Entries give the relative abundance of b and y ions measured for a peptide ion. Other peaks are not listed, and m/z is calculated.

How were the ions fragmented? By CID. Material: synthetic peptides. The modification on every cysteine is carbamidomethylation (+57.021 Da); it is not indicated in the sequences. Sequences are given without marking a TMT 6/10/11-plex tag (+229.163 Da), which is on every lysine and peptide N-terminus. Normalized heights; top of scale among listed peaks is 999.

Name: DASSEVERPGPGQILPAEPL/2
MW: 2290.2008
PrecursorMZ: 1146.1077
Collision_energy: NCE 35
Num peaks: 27
345.197 20 b1
503.266 10 b3
526.287 40 y5
590.298 10 b4
639.371 10 y6
719.341 50 b5
770.384 80 b13 2+
818.409 50 b6
826.926 150 b14 2+
883.468 380 b15 2+
931.994 30 b16 2+
947.452 80 b7
967.513 190 b17 2+
1032.034 999 b18 2+
1080.560 40 b19 2+
1103.553 120 b8
1188.662 70 y12
1257.627 20 b10
1344.763 70 y13
1473.806 30 y14
1539.760 10 b13
1572.874 30 y15
1652.844 40 b14
1765.928 160 b15
1788.949 10 y17
1875.981 10 y18
1947.018 30 y19

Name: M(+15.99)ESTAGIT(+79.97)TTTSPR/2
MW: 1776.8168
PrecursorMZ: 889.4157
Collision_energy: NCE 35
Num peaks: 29
272.172 120 y2
359.204 250 y3
377.206 130 b1
460.251 130 y4
506.248 200 b2
507.237 50 y9 2+
542.755 20 y10 2+
561.299 290 y5
593.280 80 b3
636.795 20 y12 2+
662.347 999 y6
694.328 90 b4
701.317 130 y13 2+
765.365 220 b5
822.386 709 b6
843.361 250 y7
935.471 230 b7
956.445 60 y8
1013.466 110 y9
1084.503 70 y10
1116.485 20 b8
1185.551 70 y11
1217.532 50 b9
1272.583 160 y12
1318.580 10 b10
1401.626 70 y13
1419.628 30 b11
1506.660 40 b12
1603.712 20 b13

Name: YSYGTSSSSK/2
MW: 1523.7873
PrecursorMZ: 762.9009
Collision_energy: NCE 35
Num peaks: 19
376.276 310 y1
393.234 460 b1
413.229 10 y6 2+
463.308 230 y2
480.266 490 b2
550.340 260 y3
637.372 390 y4
643.329 460 b3
700.350 430 b4
724.404 569 y5
801.398 270 b5
825.452 280 y6
882.473 949 y7
888.430 240 b6
975.462 200 b7
1045.536 529 y8
1062.494 120 b8
1132.568 999 y9
1149.526 130 b9

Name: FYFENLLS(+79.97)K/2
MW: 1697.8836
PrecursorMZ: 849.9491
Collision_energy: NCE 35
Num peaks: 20
376.276 749 y1
377.239 421 b1
442.246 302 y5 2+
506.768 13 y6 2+
540.302 460 b2
543.274 197 y2
580.302 131 y7 2+
656.358 224 y3
661.833 184 y8 2+
687.370 421 b3
769.442 999 y4
816.413 907 b4
883.485 210 y5
930.456 329 b5
1012.528 26 y6
1043.540 565 b6
1156.624 552 b7
1159.596 118 y7
1322.660 158 y8
1323.622 92 b8

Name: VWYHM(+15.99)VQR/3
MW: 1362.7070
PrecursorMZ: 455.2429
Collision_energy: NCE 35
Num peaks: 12
175.119 200 y1
303.178 40 y2
343.674 80 y5 2+
402.246 200 y3
408.224 440 b4 2+
481.741 160 b5 2+
515.318 80 b2
531.276 999 b6 2+
549.281 240 y4
595.305 160 b7 2+
678.381 320 b3
686.340 40 y5